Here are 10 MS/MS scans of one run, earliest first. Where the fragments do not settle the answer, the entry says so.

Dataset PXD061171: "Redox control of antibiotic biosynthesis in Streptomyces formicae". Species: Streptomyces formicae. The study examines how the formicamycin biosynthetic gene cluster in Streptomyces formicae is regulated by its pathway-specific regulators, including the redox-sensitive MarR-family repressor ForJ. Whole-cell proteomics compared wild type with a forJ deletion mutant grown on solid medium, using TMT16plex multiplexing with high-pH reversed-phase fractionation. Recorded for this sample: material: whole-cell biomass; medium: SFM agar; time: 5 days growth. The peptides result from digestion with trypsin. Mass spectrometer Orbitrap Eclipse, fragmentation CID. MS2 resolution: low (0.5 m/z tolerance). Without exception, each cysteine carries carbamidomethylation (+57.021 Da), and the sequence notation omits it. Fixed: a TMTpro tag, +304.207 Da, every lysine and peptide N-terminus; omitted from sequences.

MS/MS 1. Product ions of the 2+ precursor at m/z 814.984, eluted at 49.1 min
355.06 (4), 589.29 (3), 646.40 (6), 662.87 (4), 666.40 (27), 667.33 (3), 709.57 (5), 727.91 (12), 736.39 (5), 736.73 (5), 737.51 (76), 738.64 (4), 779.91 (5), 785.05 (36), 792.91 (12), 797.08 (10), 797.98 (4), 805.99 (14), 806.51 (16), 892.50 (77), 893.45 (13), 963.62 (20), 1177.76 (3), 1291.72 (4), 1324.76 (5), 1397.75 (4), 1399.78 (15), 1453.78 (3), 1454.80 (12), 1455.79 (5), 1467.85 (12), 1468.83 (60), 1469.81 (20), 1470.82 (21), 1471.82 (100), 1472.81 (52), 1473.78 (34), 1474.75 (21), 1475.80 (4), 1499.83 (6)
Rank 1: KPETINYR (confidence 99%)
Explained peaks:
666.40: y5
892.50: y7 +PE
737.51: b1 +K
963.62: b3 +PE
1177.76: b5 +TI
589.29: b5^2
1291.72: b6 +N
646.40: b6^2
1454.80: b7 +Y
727.91: b7^2
709.57: a1
805.99: precursor-H2O^2
667.33: y5+i
738.64: b1+i
893.45: y7+i
1455.79: b7+i

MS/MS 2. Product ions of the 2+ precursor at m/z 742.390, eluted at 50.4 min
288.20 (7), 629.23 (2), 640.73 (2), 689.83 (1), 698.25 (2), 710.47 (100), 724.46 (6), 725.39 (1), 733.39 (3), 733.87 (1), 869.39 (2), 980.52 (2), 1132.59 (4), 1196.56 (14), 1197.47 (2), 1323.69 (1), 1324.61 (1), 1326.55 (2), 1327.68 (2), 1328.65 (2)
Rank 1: AM[Oxidation]SEAAVTDLR (confidence 60%) or none of these (confidence 40%)
Explained peaks:
288.20: y2 +LR
980.52: b7
1196.56: b9 +TD
733.39: precursor-H2O^2
1197.47: b9+i

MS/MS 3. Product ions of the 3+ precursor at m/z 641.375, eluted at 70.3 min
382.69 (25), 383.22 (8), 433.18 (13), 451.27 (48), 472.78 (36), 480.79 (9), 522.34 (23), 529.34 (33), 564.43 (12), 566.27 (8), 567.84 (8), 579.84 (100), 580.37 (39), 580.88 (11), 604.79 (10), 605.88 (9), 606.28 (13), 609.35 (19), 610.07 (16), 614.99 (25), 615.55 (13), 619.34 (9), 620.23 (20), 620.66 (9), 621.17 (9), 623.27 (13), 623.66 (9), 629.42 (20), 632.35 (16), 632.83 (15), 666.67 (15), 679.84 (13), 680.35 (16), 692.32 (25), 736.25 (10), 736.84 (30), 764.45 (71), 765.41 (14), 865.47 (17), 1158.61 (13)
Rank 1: GEPGSLVLTPTDK (confidence 90%)
Explained peaks:
451.27: y1 +K
566.27: y2 +D
764.45: y4 +PT
382.69: y4^2
865.47: y5 +T
472.78: b7^2
529.34: b8^2 +L
1158.61: b9 +T
579.84: b9^2
736.84: b12^2 +PTD
619.34: b10-H2O^2
433.18: y1-H2O or y5^2
765.41: y4+i

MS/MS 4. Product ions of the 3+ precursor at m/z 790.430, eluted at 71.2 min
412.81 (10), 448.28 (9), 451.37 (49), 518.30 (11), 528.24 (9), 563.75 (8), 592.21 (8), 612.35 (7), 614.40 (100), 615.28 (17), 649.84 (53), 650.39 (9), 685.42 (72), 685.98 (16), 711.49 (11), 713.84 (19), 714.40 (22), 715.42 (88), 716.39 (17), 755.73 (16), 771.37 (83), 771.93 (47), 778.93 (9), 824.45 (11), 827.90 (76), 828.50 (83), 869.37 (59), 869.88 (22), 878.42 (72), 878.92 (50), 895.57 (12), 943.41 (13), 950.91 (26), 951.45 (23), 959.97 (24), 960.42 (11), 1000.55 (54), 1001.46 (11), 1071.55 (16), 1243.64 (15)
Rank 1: HGLVLACAGDAGDLTYK (confidence 99%)
Explained peaks:
451.37: y1 +K
614.40: y2 +Y
715.42: y3 +T
828.50: y4 +L
943.41: y5 +D
1000.55: y6 +G
1071.55: y7 +A
1243.64: y9 +GD
612.35: b3 +HGL
711.49: b4 +V
824.45: b5 +L
412.81: b5^2
895.57: b6 +A
448.28: b6^2
528.24: b7^2 +C
563.75: b8^2 +A
592.21: b9^2 +G
649.84: b10^2 +D
685.42: b11^2 +A
713.84: b12^2 +G
771.37: b13^2 +D
827.90: b14^2 +L
878.42: b15^2 +T
959.97: b16^2 +Y
950.91: b16-H2O^2
615.28: y2+i
716.39: y3+i
1001.46: y6+i

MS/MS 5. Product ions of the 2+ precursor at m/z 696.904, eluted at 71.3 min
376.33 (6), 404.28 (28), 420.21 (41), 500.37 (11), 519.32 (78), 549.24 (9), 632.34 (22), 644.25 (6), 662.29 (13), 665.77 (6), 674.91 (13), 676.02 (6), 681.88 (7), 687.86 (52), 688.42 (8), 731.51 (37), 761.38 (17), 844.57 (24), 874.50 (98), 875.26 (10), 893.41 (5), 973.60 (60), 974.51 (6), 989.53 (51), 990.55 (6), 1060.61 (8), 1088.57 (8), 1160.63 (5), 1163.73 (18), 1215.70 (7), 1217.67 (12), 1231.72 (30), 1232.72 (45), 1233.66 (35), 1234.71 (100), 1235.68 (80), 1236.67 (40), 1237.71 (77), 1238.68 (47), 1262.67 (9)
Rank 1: VDIVIESTGR (confidence 99%)
Explained peaks:
420.21: y4
549.24: y5 +E
662.29: y6 +I
761.38: y7 +V
874.50: y8 +I
989.53: y9 +D
404.28: b1 +V
519.32: b2 +D
632.34: b3 +I
731.51: b4 +V
844.57: b5 +I
973.60: b6 +E
1060.61: b7 +S
644.25: y6-H2O
376.33: a1
687.86: precursor-H2O^2
974.51: b6+i
990.55: y9+i

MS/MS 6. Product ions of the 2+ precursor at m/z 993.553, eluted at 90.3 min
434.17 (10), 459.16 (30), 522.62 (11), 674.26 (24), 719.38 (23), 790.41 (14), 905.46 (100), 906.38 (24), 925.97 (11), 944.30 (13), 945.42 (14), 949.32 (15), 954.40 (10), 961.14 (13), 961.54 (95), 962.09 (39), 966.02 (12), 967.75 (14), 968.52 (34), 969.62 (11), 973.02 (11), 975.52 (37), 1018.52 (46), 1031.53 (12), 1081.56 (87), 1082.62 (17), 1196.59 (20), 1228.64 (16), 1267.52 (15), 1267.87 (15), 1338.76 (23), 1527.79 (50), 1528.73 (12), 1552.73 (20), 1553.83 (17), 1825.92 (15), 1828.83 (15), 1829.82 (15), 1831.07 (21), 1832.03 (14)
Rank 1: ETLAADIPLAIDHFR (confidence 99%)
Explained peaks:
459.16: y3 +HFR
968.52: y8
1081.56: y9 +I
1196.59: y10 +D
1267.52: y11 +A
1338.76: y12 +A
1552.73: y14 +TL
434.17: b1 +E
719.38: b4 +TLA
790.41: b5 +A
905.46: b6 +D
1018.52: b7 +I
1228.64: b9 +PL
1527.79: b12 +AID
906.38: b6+i
969.62: y8+i
1082.62: y9+i
1528.73: b12+i
1553.83: y14+i

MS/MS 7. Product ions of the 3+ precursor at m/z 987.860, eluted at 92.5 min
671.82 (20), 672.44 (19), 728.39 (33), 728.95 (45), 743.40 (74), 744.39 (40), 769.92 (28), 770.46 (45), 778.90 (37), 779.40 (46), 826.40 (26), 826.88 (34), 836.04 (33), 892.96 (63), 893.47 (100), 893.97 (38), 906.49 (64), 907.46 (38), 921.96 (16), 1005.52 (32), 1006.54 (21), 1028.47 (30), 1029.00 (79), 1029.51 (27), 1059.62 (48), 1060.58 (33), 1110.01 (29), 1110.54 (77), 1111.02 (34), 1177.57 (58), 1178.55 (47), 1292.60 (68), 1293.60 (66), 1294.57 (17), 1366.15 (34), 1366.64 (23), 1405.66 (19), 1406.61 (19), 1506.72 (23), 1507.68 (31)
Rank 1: ERVEAVAPWLTIDGDVYPTVVDGR (confidence 90%)
Explained peaks:
743.40: y7
906.49: y8 +Y
1005.52: y9 +V
1177.57: y11 +GD
1292.60: y12 +D
1405.66: y13 +I
1506.72: y14 +T
1059.62: b7
671.82: b9^2 +PW
728.39: b10^2 +L
778.90: b11^2 +T
893.47: b13^2 +ID
921.96: b14^2 +G
1029.00: b16^2 +DV
1110.54: b17^2 +Y
1366.15: b22^2
672.44: b3-NH3
769.92: b11-H2O^2
826.40: b12-H2O^2
744.39: y7+i
907.46: y8+i
1006.54: y9+i
1060.58: b7+i
1178.55: y11+i
1293.60: y12+i
1406.61: y13+i

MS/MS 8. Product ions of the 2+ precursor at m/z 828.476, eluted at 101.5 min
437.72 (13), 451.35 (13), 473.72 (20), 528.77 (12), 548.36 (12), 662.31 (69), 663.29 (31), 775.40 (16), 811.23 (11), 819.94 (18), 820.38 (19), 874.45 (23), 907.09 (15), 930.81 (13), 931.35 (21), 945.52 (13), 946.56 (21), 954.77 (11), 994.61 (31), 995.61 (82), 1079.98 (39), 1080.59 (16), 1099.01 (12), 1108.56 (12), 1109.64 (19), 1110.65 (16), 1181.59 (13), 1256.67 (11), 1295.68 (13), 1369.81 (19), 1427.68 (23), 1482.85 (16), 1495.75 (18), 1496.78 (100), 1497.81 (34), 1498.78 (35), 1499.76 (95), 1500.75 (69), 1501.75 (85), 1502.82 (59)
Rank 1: GNADLVAYFLLR (confidence 90%)
Explained peaks:
548.36: y4
994.61: y8
1109.64: y9 +D
662.31: b4
775.40: b5 +L
874.45: b6 +V
945.52: b7 +A
1108.56: b8 +Y
1080.59: a8
663.29: b4+i
1110.65: y9+i

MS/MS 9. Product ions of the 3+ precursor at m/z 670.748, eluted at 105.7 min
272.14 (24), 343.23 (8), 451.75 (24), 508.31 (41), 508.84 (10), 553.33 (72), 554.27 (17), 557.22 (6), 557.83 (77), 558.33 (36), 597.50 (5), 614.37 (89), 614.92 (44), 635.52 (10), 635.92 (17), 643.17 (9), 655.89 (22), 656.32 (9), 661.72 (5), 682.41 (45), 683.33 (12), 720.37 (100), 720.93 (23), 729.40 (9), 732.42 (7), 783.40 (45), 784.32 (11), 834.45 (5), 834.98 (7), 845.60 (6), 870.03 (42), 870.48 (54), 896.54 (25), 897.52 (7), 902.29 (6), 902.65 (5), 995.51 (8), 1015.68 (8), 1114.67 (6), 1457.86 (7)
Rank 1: GSGLLLGIVLTEPLAPR (confidence 99%)
Explained peaks:
272.14: y2 +PR
343.23: y3 +A
553.33: y5 +PL
682.41: y6 +E
783.40: y7 +T
896.54: y8 +L
995.51: y9 +V
732.42: b5
845.60: b6 +L
902.65: b7 +G
451.75: b7^2
1015.68: b8 +I
508.31: b8^2
1114.67: b9 +V
557.83: b9^2
614.37: b10^2 +L
1457.86: b12 +TE
729.40: b12^2
834.98: b14^2 +PL
870.48: b15^2 +A
655.89: b11-H2O^2
720.37: b12-H2O^2
554.27: y5+i
683.33: y6+i
784.32: y7+i
897.52: y8+i

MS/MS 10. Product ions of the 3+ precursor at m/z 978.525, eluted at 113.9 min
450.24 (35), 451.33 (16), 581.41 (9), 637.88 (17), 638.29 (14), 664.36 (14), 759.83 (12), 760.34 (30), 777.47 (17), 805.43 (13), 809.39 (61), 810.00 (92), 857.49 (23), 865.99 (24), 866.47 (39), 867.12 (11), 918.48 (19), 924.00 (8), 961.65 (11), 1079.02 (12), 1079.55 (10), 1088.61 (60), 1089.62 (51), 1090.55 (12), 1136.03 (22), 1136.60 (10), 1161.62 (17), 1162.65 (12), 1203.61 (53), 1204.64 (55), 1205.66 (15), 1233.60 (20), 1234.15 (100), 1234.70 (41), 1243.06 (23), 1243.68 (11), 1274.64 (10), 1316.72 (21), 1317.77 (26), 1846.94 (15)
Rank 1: GAATAELGWIDEVLDPDVLTIGFAR (confidence 90%)
Explained peaks:
450.24: y4
664.36: y6 +TI
777.47: y7 +L
1088.61: y10 +PDV
1203.61: y11 +D
1316.72: y12 +L
805.43: b6
918.48: b7 +L
1161.62: b9 +GW
581.41: b9^2
1274.64: b10 +I
637.88: b10^2
760.34: b12^2 +DE
809.39: b13^2 +V
865.99: b14^2 +L
1079.02: b18^2
1136.03: b19^2 +L
1233.60: b21-H2O^2
1089.62: y10+i
1162.65: b9+i